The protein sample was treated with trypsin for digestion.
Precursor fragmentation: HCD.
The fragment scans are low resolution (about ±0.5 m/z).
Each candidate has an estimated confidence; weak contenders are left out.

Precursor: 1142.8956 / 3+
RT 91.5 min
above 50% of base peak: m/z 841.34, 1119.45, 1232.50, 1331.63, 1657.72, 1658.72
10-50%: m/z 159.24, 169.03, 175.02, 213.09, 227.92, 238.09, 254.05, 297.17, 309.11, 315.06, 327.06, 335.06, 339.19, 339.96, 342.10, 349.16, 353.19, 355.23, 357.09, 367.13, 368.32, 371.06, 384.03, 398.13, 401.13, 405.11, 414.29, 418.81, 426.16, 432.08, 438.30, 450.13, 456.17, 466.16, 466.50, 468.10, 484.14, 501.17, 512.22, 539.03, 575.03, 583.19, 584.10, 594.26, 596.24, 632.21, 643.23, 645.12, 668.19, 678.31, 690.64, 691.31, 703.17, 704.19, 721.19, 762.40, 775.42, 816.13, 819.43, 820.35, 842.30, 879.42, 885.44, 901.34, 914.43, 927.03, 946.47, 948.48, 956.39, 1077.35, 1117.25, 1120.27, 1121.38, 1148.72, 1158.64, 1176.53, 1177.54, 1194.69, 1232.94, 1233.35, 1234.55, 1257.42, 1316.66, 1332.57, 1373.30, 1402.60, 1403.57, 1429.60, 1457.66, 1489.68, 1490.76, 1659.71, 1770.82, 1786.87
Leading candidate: EC(cam)VGFGAVQEVPVGLVQPASAVLYDYYNPER, very strong
Modifications: carbamidomethylation on C2
Calculated monoisotopic mass: 3425.6602 Da
Precursor mass error: +1.4 ppm
Share of listed intensity explained: 43%
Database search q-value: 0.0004
Residues the ladder does not order: E1-A7, P12-G14, L15-Q17, P18-A19, Y27-N28, P29-E30
Marked peaks: 1657.72 y_14, 1658.72 y_14 M+1, 1119.45 y_8, 841.34 y_6, 1331.63 y_10, 1232.50 y_9, 1489.68 y_12, 956.39 y_7, 1176.53 b_11, 1402.60 y_11, 1403.57 y_11 M+1, 842.30 y_6 M+1, 820.35 b_8, 401.13 y_3, 678.31 y_5, 885.44 b_17^2+, 632.21 b_6-H2O, 1077.35 b_10, 1490.76 y_12 M+1, 1120.27 y_8 M+1, 1429.60 b_14, 1177.54 b_11 M+1, 175.02 y_1, 948.48 b_9, 1332.57 y_10 M+1, 721.19 b_7